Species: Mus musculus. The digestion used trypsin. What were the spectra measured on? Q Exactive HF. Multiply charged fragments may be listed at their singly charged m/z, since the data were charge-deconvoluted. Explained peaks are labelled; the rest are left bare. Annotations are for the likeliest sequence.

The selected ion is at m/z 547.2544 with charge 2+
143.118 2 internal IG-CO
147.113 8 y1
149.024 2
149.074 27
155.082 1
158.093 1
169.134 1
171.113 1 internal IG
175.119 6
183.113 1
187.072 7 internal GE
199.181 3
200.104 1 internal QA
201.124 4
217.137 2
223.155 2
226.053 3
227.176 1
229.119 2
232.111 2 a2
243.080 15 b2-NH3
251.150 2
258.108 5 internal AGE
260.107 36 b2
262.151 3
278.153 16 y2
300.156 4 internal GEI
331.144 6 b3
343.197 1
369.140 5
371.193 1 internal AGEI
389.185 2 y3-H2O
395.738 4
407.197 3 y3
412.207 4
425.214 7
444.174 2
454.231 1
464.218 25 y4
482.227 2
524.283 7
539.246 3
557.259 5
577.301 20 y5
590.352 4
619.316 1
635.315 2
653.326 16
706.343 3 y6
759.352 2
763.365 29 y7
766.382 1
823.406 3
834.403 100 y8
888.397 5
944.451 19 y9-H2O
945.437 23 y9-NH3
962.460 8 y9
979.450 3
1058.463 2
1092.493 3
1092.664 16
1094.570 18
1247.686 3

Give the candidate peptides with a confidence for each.
MQAGEIGEMK - almost certain, 99%

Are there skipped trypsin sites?
Missed cleavages: none.